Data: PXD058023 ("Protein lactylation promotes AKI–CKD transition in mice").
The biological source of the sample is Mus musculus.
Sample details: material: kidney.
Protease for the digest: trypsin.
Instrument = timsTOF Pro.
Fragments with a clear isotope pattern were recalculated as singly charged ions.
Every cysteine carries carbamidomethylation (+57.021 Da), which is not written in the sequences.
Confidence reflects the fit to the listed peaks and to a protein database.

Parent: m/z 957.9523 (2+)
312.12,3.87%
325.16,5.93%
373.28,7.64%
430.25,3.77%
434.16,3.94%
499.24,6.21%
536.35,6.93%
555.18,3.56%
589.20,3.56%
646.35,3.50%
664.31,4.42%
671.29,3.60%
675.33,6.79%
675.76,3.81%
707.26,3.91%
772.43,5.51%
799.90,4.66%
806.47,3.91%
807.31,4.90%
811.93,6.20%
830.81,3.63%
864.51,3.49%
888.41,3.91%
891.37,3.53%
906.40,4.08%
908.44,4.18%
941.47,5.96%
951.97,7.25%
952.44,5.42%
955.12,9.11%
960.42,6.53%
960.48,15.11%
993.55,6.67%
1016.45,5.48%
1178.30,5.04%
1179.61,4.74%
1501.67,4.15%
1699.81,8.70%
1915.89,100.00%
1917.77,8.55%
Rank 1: TDDEQFADEK(hib)NYLIK, 40%
Fragment assignments: 373.28 y(3)+, 864.51 y(6)+, 993.55 y(7)+, 1179.61 y(9)+, 589.20 b(5)+, 807.31 b(7)+